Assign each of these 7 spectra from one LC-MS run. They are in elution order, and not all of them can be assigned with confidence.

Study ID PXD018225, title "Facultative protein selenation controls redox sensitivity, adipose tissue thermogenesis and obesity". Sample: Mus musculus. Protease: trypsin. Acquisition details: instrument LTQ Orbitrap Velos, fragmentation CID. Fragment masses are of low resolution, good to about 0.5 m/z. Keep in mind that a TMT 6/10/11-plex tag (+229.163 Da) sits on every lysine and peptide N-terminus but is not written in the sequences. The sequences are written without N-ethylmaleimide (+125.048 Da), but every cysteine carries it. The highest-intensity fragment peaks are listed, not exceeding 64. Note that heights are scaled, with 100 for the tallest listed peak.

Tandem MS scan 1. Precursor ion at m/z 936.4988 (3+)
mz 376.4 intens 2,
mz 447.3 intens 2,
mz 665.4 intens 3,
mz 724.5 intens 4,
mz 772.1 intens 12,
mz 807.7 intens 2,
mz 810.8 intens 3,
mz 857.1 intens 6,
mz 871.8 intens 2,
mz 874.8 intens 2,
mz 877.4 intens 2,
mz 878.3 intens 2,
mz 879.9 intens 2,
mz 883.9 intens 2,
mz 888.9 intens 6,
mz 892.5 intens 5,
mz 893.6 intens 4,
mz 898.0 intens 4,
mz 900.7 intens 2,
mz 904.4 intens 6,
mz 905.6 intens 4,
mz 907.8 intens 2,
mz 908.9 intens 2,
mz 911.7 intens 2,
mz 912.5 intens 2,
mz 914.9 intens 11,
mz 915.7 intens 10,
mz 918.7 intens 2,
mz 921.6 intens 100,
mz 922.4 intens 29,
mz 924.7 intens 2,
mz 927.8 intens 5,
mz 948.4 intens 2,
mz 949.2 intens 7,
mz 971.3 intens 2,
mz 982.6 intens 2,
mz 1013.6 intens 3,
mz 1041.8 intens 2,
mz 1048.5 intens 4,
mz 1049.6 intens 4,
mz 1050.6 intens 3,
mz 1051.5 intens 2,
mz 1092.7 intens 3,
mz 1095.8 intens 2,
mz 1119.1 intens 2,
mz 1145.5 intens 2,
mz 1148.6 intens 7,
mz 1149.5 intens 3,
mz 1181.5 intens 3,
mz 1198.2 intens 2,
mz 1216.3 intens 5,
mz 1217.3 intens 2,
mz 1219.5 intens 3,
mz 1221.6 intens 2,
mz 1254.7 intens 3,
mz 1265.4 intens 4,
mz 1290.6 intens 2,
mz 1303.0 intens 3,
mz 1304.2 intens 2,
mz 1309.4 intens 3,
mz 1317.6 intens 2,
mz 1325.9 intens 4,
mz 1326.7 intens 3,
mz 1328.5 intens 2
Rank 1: TAAVALQEEREDAVALCSM(ox)AK with an M+2 precursor
Probability correct: 50%
Close rivals: none
Measured neutral mass: 2806.475 Da (M+2 peak)
Ions assigned:
| m/z | ion |
|---|---|
| 447.3 | y2+ |
| 772.1 | b12++ |
| 807.7 | b13++ |
| 857.1 | b14++ |
| 949.2 | b16++ |
| 1013.6 | b8+ |

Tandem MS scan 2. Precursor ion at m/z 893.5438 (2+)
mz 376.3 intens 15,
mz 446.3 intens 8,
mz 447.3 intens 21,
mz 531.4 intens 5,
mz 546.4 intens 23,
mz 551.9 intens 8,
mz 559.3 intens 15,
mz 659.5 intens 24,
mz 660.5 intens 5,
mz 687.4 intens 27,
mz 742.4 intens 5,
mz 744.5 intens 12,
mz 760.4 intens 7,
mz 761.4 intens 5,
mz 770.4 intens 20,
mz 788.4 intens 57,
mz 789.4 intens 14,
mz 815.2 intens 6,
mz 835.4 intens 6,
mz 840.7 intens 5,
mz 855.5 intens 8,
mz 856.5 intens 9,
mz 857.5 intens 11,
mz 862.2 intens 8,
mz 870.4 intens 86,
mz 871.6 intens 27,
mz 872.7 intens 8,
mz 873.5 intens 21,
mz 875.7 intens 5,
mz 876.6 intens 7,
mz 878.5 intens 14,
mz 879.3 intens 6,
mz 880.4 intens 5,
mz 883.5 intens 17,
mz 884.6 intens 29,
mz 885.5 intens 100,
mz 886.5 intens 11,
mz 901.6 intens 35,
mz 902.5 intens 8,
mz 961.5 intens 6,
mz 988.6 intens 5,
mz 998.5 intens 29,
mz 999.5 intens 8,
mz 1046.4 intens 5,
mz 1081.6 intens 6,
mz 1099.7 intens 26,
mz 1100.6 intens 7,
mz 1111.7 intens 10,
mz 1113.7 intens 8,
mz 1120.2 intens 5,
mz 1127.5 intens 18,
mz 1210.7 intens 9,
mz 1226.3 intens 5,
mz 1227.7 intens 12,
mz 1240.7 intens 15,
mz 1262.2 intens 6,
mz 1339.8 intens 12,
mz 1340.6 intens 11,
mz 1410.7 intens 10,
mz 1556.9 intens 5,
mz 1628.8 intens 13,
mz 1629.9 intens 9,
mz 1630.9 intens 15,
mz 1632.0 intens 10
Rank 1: S(fo)TLQTLPEIVAK
Probability correct: 55%
Close rivals: ST(fo)LQTLPEIVAK (confidence 30%)
Positional isomers that this scan does not fully resolve.
Measured neutral mass: 1785.073 Da
Ions assigned under the best match:
| m/z | ion |
|---|---|
| 376.3 | y1+ |
| 446.3 | b2+ |
| 447.3 | y2+ |
| 531.4 | a3+ |
| 546.4 | y3+ |
| 559.3 | b3+ |
| 659.5 | y4+ |
| 660.5 | y4+ iso1 |
| 687.4 | b4+ |
| 760.4 | a5+ |
| 770.4 | b5-H2O+ |
| 788.4 | b5+ or y5+ |
| 873.5 | a6+ |
| 883.5 | b6-H2O+ |
| 884.6 | precursor-H2O++ |
| 885.5 | y6+ |
| 886.5 | y6+ iso1 |
| 901.6 | b6+ |
| 902.5 | b6+ iso1 |
| 998.5 | b7+ or y7+ |
| 1081.6 | y8-H2O+ |
| 1099.7 | y8+ |
| 1100.6 | y8+ iso1 |
| 1127.5 | b8+ |
| 1210.7 | y9-NH3+ |
| 1227.7 | y9+ |
| 1240.7 | b9+ |
| 1339.8 | b10+ |
| 1340.6 | b10+ iso1 |
| 1410.7 | b11+ |

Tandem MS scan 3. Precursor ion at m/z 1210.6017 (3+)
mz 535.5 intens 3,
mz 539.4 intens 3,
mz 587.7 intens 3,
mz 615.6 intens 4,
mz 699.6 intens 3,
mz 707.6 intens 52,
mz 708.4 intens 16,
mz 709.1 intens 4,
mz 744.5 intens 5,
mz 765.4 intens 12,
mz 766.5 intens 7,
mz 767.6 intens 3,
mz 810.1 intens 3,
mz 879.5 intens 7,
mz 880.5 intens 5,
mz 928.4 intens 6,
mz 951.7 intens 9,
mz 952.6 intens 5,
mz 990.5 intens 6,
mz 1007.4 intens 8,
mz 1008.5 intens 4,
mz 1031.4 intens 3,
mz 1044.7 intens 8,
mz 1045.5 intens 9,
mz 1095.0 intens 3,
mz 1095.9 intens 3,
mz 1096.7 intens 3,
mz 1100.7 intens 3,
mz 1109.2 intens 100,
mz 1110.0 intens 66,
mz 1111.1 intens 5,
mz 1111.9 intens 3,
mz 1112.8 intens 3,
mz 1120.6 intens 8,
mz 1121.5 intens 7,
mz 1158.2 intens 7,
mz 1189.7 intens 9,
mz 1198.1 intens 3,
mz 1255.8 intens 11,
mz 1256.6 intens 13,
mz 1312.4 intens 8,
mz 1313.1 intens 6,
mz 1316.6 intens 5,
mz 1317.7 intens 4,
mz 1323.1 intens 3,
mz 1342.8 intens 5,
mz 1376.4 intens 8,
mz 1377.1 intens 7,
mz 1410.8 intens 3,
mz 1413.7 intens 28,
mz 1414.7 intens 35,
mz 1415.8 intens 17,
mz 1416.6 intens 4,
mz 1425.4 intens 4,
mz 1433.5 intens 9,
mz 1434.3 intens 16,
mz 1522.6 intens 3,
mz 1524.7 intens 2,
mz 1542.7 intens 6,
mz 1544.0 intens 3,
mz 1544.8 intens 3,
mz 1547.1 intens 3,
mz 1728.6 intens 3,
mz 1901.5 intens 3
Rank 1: KPEDWDEEMD(-h2o)GEWEPPVIQNPEYK
Probability correct: 45%
Close rivals: KPEDWDEEMDGE(-h2o)WEPPVIQNPEYK (confidence 30%)
Positional isomers that this scan does not fully resolve.
Measured neutral mass: 3628.783 Da
Ions assigned under the best match:
| m/z | ion |
|---|---|
| 707.6 | y10++ |
| 765.4 | y4+ |
| 766.5 | y4+ iso1 |
| 879.5 | y5+ |
| 928.4 | b4+ |
| 951.7 | b12++ |
| 990.5 | y6-NH3+ |
| 1007.4 | y6+ |
| 1008.5 | y6+ iso1 |
| 1044.7 | b13++ |
| 1109.2 | b14++ |
| 1120.6 | y7+ |
| 1121.5 | y7+ iso1 |
| 1255.8 | b17++ |
| 1312.4 | b18++ |
| 1316.6 | y9+ |
| 1317.7 | y9+ iso1 |
| 1376.4 | b19++ |
| 1413.7 | y10+ |
| 1433.5 | b20++ |
| 1524.7 | y11-H2O+ |
| 1542.7 | y11+ |

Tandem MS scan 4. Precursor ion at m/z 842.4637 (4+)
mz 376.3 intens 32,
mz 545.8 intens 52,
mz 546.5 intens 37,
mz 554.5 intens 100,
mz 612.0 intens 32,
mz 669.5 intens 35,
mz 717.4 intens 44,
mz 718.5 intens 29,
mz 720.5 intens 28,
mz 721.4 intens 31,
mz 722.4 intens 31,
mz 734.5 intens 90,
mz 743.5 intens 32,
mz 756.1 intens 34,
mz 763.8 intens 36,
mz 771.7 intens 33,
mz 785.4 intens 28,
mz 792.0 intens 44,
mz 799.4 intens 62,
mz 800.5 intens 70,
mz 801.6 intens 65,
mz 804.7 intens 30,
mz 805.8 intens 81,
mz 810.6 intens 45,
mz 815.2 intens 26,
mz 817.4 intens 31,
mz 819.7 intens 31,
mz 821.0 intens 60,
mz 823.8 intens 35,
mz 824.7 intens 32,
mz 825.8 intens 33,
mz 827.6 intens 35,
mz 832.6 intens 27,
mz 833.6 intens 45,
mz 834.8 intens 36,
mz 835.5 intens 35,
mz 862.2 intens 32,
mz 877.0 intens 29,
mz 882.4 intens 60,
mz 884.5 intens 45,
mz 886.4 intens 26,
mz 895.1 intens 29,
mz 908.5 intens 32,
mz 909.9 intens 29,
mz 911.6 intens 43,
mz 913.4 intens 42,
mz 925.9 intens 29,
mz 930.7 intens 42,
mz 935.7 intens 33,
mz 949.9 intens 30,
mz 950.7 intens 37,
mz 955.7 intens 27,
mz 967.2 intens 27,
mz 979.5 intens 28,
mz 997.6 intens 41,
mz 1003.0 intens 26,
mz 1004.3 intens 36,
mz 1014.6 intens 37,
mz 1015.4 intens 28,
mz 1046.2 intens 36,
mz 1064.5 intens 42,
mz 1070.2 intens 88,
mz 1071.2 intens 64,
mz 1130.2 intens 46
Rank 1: KLQFDTFEMVSEDDDGKLGFK with an M+1 precursor
Probability correct: 80%
Close rivals: none
Measured neutral mass: 3365.826 Da (M+1 peak)
Ions assigned:
| m/z | ion |
|---|---|
| 376.3 | y1+ |
| 884.5 | y12++ |
| 949.9 | y13++ |
| 1014.6 | y14++ |
| 1130.2 | b15++ |

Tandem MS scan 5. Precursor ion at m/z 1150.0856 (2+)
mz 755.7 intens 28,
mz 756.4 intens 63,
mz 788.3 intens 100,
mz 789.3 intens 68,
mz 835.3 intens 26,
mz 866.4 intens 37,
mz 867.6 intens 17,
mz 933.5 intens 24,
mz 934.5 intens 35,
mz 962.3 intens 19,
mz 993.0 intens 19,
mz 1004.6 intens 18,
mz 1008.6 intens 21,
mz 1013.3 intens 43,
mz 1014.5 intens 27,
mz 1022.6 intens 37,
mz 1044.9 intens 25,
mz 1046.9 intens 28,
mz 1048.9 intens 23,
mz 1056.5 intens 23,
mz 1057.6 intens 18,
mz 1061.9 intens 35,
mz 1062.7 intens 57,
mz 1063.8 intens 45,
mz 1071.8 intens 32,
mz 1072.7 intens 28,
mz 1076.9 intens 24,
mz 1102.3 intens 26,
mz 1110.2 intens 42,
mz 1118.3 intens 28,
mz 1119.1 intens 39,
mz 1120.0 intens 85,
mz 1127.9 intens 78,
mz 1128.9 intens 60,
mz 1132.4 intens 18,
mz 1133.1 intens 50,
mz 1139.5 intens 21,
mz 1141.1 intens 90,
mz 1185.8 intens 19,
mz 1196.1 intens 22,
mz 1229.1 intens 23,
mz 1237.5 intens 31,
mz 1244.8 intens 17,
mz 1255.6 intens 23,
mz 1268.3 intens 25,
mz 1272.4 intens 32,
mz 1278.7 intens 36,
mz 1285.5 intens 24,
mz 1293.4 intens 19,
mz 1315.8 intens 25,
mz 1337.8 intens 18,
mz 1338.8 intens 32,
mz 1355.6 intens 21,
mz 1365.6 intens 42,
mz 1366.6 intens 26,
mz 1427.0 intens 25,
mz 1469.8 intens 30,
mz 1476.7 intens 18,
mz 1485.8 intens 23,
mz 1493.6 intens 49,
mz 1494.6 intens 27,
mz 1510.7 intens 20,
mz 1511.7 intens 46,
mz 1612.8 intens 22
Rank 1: AWWDRYEEFVGLNEVR with an M+1 precursor
Probability correct: 50%
Close rivals: none
Measured neutral mass: 2298.157 Da (M+1 peak)
Ions assigned:
| m/z | ion |
|---|---|
| 788.3 | b4+ |
| 933.5 | y8+ |
| 1062.7 | y9+ |
| 1063.8 | y9+ iso1 |
| 1365.6 | b8+ |
| 1366.6 | b8+ iso1 |
| 1510.7 | y12+ |

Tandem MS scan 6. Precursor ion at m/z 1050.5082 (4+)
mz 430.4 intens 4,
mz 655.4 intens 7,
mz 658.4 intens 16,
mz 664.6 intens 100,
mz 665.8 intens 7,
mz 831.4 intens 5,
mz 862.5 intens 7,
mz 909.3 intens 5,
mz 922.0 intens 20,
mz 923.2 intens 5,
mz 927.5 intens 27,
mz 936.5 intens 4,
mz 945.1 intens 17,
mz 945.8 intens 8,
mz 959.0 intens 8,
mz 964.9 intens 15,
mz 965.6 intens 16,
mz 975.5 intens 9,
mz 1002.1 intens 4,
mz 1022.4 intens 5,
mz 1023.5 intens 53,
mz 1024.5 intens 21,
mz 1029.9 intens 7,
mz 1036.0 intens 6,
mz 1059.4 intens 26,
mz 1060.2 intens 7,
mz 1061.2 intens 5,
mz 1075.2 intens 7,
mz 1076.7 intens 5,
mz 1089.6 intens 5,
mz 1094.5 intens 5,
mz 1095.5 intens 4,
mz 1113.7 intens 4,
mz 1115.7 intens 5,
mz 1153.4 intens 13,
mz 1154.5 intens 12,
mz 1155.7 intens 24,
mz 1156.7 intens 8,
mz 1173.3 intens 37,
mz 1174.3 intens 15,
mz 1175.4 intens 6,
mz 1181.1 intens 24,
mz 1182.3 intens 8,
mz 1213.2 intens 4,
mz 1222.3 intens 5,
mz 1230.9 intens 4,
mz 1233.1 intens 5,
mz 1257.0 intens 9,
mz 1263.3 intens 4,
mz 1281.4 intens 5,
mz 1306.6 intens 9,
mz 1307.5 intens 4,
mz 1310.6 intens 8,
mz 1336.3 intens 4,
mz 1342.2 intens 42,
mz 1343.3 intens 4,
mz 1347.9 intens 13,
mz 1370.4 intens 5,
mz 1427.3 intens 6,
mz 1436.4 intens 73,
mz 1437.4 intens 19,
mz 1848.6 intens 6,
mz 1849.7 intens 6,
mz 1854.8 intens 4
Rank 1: AEIDYSDAPDEFRDPLMDTLMTDPVRLPSGTVMDR with an M+1 precursor
Probability correct: 35%
Close rivals: none
Measured neutral mass: 4198.004 Da (M+1 peak)
Ions assigned:
| m/z | ion |
|---|---|
| 430.4 | b2+ |
| 658.4 | b4+ |
| 664.6 | y12++ |
| 862.5 | y8+ |
| 922.0 | y24+++ |
| 927.5 | b14++ |
| 945.1 | y17++ |
| 964.9 | y25+++ |
| 975.5 | y9+ |
| 1023.5 | b7+ |
| 1024.5 | b7+ iso1 |
| 1094.5 | b8+ |
| 1095.5 | b8+ iso1 |
| 1113.7 | y10-H2O+ |
| 1115.7 | y20-H2O++ |
| 1155.7 | b18++ |
| 1173.3 | y21++ |
| 1181.1 | y31+++ |
| 1257.0 | y33+++ |
| 1306.6 | b10+ |
| 1307.5 | b10+ iso1 |
| 1310.6 | y12-NH3+ |
| 1342.2 | b34+++ |
| 1427.3 | b23-H2O++ |
| 1436.4 | b23++ |

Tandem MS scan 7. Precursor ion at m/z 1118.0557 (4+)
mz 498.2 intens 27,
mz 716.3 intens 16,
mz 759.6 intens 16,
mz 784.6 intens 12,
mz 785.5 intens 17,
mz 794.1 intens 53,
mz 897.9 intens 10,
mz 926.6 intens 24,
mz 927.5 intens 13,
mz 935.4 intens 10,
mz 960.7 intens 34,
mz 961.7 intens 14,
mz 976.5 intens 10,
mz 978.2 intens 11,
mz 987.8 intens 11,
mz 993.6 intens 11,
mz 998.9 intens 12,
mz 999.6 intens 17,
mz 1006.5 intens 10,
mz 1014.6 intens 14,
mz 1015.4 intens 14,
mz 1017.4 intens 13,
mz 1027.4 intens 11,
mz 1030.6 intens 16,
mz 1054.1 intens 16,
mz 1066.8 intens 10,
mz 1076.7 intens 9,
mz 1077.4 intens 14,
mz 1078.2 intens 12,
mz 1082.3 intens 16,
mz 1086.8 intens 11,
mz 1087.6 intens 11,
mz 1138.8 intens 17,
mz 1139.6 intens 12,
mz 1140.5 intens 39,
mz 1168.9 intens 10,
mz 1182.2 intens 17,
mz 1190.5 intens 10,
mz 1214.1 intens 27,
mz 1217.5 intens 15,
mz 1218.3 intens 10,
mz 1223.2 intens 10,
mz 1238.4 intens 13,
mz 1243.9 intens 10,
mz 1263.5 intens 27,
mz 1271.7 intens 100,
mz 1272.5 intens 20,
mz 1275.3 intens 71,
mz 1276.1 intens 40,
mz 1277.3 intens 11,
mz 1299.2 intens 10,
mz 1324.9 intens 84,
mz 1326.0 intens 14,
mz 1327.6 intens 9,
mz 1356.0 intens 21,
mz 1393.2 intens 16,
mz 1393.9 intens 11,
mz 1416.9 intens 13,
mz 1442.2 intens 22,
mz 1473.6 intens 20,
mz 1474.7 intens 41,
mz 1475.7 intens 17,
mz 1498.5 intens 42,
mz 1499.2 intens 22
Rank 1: DADFGTVHGAVSVTPPAPTLLSGEPWYPWYSWQQPPER with an M+1 precursor
Probability correct: 60%
Close rivals: DADFGTVHGAVSVTPPAPTLLSGEPWYPWYSWQQ(deam)PPER (confidence 5%); DADFGTVHGAVSVTPPAPTLLSGEPWYPWYSWQ(deam)QPPER (confidence 5%)
Measured neutral mass: 4468.194 Da (M+1 peak)
Ions assigned under the best match:
| m/z | ion |
|---|---|
| 498.2 | y4+ |
| 794.1 | b14++ |
| 926.6 | b17++ |
| 935.4 | b7+ |
| 960.7 | y14++ |
| 1027.4 | y8+ |
| 1082.3 | b20++ |
| 1138.8 | b21++ |
| 1182.2 | b22++ |
| 1190.5 | y9+ |
| 1275.3 | b24++ |
| 1393.2 | y23++ |
| 1416.9 | b26++ |
| 1442.2 | y24++ |
| 1473.6 | y11+ |
| 1498.5 | b27++ |